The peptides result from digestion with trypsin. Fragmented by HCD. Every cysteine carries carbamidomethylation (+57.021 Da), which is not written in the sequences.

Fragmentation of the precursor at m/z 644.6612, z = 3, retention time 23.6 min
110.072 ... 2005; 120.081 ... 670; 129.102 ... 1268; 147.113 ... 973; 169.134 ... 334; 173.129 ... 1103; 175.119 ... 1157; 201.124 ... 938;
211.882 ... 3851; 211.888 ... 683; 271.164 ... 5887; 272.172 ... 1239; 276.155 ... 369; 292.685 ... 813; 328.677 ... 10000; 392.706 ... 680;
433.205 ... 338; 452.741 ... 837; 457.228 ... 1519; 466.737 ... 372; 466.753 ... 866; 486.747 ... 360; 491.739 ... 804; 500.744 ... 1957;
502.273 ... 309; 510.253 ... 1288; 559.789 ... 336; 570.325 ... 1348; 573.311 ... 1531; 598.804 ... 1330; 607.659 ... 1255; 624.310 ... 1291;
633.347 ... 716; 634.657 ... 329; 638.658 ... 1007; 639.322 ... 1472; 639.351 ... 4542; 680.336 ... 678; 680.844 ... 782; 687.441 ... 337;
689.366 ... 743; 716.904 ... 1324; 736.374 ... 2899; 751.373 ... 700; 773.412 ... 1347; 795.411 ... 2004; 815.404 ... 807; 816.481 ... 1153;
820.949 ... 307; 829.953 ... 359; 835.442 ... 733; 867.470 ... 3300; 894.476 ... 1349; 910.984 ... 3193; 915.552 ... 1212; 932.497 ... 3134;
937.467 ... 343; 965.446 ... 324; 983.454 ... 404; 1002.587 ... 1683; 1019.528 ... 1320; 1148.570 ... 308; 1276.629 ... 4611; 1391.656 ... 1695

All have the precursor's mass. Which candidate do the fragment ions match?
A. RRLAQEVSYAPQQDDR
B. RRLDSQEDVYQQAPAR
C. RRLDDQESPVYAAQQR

Candidate C: RRLDDQESPVYAAQQR. b and y ion matches: 1 for A, 6 for B and 20 for C.

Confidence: 99%
Matched peaks: y1 = 175.119; b4²⁺ = 271.164; b5²⁺ = 328.677; b6²⁺ = 392.706; b7²⁺ = 457.228; y8²⁺ = 466.753; b8-H2O²⁺ = 491.739; b8²⁺ = 500.744; y4 = 502.273; y5 = 573.311; b10²⁺ = 598.804; parent-H2O³⁺ = 638.658; b5-NH3 = 639.322; b11²⁺ = 680.336; y6 = 736.374; b13²⁺ = 751.373; b14²⁺ = 815.404; y7 = 835.442; y8 = 932.497; b8-NH3 = 983.454; y9 = 1019.528; y10 = 1148.570; y11 = 1276.629; y12 = 1391.656